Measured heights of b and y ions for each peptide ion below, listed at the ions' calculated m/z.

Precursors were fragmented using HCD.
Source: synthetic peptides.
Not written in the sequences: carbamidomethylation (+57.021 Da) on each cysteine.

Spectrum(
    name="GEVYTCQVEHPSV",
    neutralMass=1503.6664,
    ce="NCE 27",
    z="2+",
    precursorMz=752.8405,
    MZ=np.array([187.0713, 286.1397, 302.1711, 439.2299, 449.2031, 478.2187, 550.2507, 568.2725, 610.2742, 659.8085, 667.3409, 795.3995, 955.4302, 1056.4779, 1219.5413]),
    RelativeIntensity=np.array([52.00, 85.99, 43.99, 18.99, 11.00, 12.00, 11.00, 37.99, 22.00, 18.01, 33.01, 18.01, 64.01, 100.00, 58.01]),
    annotation=["b2", "b3", "y3", "y4", "b4", "y8^2+", "b5", "y5", "y10^2+", "y11^2+", "y6", "y7", "y8", "y9", "y10"]
)

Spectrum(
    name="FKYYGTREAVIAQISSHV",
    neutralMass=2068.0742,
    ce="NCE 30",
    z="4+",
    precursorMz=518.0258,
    MZ=np.array([118.0863, 255.1452, 271.6503, 276.1707, 335.6796, 342.1772, 429.2092, 439.2340, 523.2587, 542.2933, 544.2898, 558.7773, 602.2973, 608.3115, 664.8535, 670.3519, 700.3721, 741.3890, 764.4014, 961.5101, 1116.5472, 1215.6157]),
    RelativeIntensity=np.array([6.00, 25.00, 5.00, 13.00, 2.00, 13.00, 62.99, 5.00, 2.00, 45.00, 3.00, 30.00, 2.00, 100.00, 52.00, 14.00, 27.00, 10.00, 9.00, 2.00, 4.00, 11.00]),
    annotation=["y1", "y2", "y5^2+", "b2", "y6^2+", "y3", "y4", "b3", "b8^2+", "y5", "y15^3+", "b9^2+", "b4", "b10^2+", "b11^2+", "y6", "b12^2+", "y7", "b13^2+", "y17^2+", "b9", "b10"]
)

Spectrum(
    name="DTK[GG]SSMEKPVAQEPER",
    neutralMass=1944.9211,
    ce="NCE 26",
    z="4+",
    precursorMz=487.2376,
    MZ=np.array([175.1190, 201.1108, 217.0819, 304.1616, 317.1456, 329.6614, 401.2143, 459.2198, 463.2405, 511.2346, 527.2880, 530.2569, 546.2518, 577.2894, 591.2771, 591.8093, 609.2952, 633.2839, 644.8137, 657.3295, 658.3155, 700.8456, 708.8430, 729.3526, 744.3616, 764.3243, 773.3643, 893.3669, 925.4738, 1021.4619]),
    RelativeIntensity=np.array([12.00, 26.00, 8.00, 4.00, 1.00, 2.00, 100.00, 12.00, 3.00, 2.00, 3.00, 32.01, 3.00, 6.00, 2.00, 6.00, 10.00, 4.00, 21.00, 12.00, 9.00, 6.00, 12.00, 4.00, 4.00, 4.00, 2.00, 5.00, 4.00, 2.00]),
    annotation=["y1", "y3^2+", "b2", "y2", "b5^2+", "y5^2+", "y3", "b3", "y8^2+", "b8^2+", "y9^2+", "y4", "b4", "y14^3+", "b15^3+", "y10^2+", "b10^2+", "b5", "b11^2+", "y11^2+", "y5", "y12^2+", "b12^2+", "y6", "y13^2+", "b6", "b13^2+", "b7", "y8", "b8"]
)

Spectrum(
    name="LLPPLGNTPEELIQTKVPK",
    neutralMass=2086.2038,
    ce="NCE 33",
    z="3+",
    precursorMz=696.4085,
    MZ=np.array([147.1128, 227.1754, 244.1656, 343.2340, 407.2633, 463.8053, 528.3266, 572.3766, 641.3743, 700.4352, 777.4303, 813.5193, 833.9724, 882.4987, 926.6033, 931.0251, 1055.6459, 1161.6150, 1281.7413]),
    RelativeIntensity=np.array([27.50, 17.51, 100.00, 11.26, 15.00, 7.50, 6.25, 31.26, 10.00, 50.00, 15.00, 32.51, 11.26, 45.02, 11.26, 57.51, 6.25, 27.50, 13.75]),
    annotation=["y1", "b2", "y2", "y3", "y7^2+", "y8^2+", "y9^2+", "y5", "y11^2+", "y6", "y14^2+", "y7", "y15^2+", "y16^2+", "y8", "y17^2+", "y9", "b11", "y11"]
)

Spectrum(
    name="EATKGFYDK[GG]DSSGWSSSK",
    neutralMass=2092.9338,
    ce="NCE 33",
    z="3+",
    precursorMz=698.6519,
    MZ=np.array([147.1128, 201.0870, 234.1448, 244.1292, 321.1768, 408.2089, 487.2511, 591.7729, 594.2882, 634.3195, 651.3097, 730.8181, 738.3417, 797.3828, 825.3737, 896.9105, 912.4098, 940.4007, 947.4343, 1182.5386, 1297.5656]),
    RelativeIntensity=np.array([21.00, 15.00, 22.00, 8.00, 30.00, 54.00, 9.00, 11.00, 18.99, 13.00, 49.00, 7.00, 58.98, 11.00, 100.00, 8.00, 29.00, 96.00, 14.00, 8.00, 10.00]),
    annotation=["y1", "b2", "y2", "b5^2+", "y3", "y4", "b5", "y10^2+", "y5", "b6", "y6", "y12^2+", "y7", "b7", "y8", "y15^2+", "b8", "y9", "y16^2+", "y10", "y11"]
)

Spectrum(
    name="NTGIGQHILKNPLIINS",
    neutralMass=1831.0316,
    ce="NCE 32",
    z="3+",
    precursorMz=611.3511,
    MZ=np.array([106.0499, 216.0979, 220.0928, 273.1194, 333.1768, 386.2034, 446.2609, 531.8063, 588.8278, 631.3850, 637.3542, 656.3978, 693.8962, 708.3423, 750.4383, 806.9803, 808.9778, 821.4265, 859.5016, 898.5356, 934.5105, 1011.6197, 1062.6055, 1176.6484]),
    RelativeIntensity=np.array([20.00, 100.00, 91.02, 23.00, 23.00, 7.00, 3.00, 5.00, 14.00, 3.00, 20.00, 8.00, 36.01, 10.00, 32.01, 8.00, 7.00, 13.00, 4.00, 3.00, 15.00, 8.00, 5.00, 7.00]),
    annotation=["y1", "b2", "y2", "b3", "y3", "b4", "y4", "b10^2+", "b11^2+", "y11^2+", "b12^2+", "y6", "b13^2+", "b7", "b14^2+", "b15^2+", "y15^2+", "b8", "y16^2+", "y8", "b9", "y9", "b10", "b11"]
)

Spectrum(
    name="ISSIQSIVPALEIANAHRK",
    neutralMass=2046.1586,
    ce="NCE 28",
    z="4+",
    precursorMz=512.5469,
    MZ=np.array([201.1234, 303.2139, 401.2395, 405.2407, 407.2350, 440.2728, 469.7620, 526.3040, 529.2980, 561.8226, 610.3489, 616.3301, 625.3528, 659.8831, 696.3900, 716.4252, 729.4141, 759.9412, 809.4741, 938.5167, 1051.6007]),
    RelativeIntensity=np.array([3.00, 1.00, 2.00, 1.00, 28.00, 3.00, 2.00, 9.00, 2.00, 8.00, 100.00, 6.00, 3.00, 14.00, 5.00, 2.00, 5.00, 3.00, 3.00, 3.00, 2.00]),
    annotation=["b2", "y2", "b4", "y7^2+", "y11^3+", "y3", "y8^2+", "y9^2+", "b5", "y10^2+", "y11^2+", "b6", "y5", "y12^2+", "y6", "y13^2+", "b7", "y14^2+", "y7", "y8", "y9"]
)

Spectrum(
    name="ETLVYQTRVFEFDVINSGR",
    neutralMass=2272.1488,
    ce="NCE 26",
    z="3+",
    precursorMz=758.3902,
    MZ=np.array([175.1190, 231.0975, 232.1404, 273.6534, 319.1725, 344.1816, 433.2154, 443.2500, 454.2352, 496.2640, 545.7982, 546.2994, 606.3134, 645.3679, 683.8537, 719.8755, 760.3948, 770.3994, 814.9014, 834.4286, 835.4196, 907.4632, 915.9603, 920.9776, 965.4945, 991.5208, 1022.0366, 1036.5059, 1072.5604, 1090.5891, 1183.5742, 1237.6576, 1366.7002]),
    RelativeIntensity=np.array([2.00, 9.00, 1.00, 1.00, 3.00, 14.00, 15.00, 8.00, 2.00, 3.00, 2.00, 26.00, 2.00, 14.00, 3.00, 6.00, 14.00, 17.00, 4.00, 32.01, 10.00, 18.99, 100.00, 2.00, 36.01, 2.00, 20.00, 7.00, 6.00, 3.00, 5.00, 2.00, 1.00]),
    annotation=["y1", "b2", "y2", "y5^2+", "y3", "b3", "y4", "b4", "y8^2+", "b8^2+", "b9^2+", "y5", "b5", "y6", "b11^2+", "y12^2+", "y7", "y13^2+", "b13^2+", "y14^2+", "b7", "y8", "y15^2+", "b15^2+", "y16^2+", "b8", "y17^2+", "y9", "y18^2+", "b9", "y10", "b10", "b11"]
)

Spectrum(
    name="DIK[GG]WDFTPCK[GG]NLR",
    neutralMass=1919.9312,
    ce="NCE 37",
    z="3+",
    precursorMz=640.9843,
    MZ=np.array([175.1190, 229.1183, 288.2030, 402.2459, 451.2373, 471.2562, 501.7611, 644.3839, 657.3355, 772.3624, 804.4145, 901.4672, 903.4594, 919.4308, 1002.5150, 1149.5834, 1264.6102]),
    RelativeIntensity=np.array([16.00, 6.00, 5.00, 10.00, 39.99, 13.00, 2.00, 14.00, 2.00, 4.00, 28.00, 100.00, 5.00, 3.00, 12.00, 8.00, 11.00]),
    annotation=["y1", "b2", "y2", "y3", "y6^2+", "b3", "y7^2+", "y4", "b4", "b5", "y5", "y6", "y12^2+", "b6", "y7", "y8", "y9"]
)

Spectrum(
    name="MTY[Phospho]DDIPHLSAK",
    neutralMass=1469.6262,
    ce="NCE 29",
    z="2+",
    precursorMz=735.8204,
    MZ=np.array([147.1128, 218.1499, 233.0954, 305.1819, 418.2660, 476.1251, 555.3250, 591.1520, 619.7763, 652.3777, 670.3001, 706.1790, 765.4617, 819.2631, 880.4887, 995.5156, 1166.4587, 1238.5453]),
    RelativeIntensity=np.array([13.00, 4.00, 14.00, 20.00, 9.00, 3.00, 11.00, 9.00, 3.00, 100.00, 17.00, 29.00, 14.00, 8.00, 10.00, 14.00, 3.00, 23.00]),
    annotation=["y1", "y2", "b2", "y3", "y4", "b3", "y5", "b4", "y10^2+", "y6", "y11^2+", "b5", "y7", "b6", "y8", "y9", "b9", "y10"]
)

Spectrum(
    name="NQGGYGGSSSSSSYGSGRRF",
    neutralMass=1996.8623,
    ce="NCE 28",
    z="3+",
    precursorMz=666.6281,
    MZ=np.array([243.1088, 300.1302, 357.1517, 595.7811, 639.2971, 682.8131, 711.3239, 739.8346, 821.3662, 849.8770, 878.3877]),
    RelativeIntensity=np.array([20.00, 3.00, 3.00, 2.00, 5.00, 5.00, 13.00, 47.00, 14.00, 21.00, 100.00]),
    annotation=["b2", "b3", "b4", "y11^2+", "y12^2+", "y13^2+", "y14^2+", "y15^2+", "y16^2+", "y17^2+", "y18^2+"]
)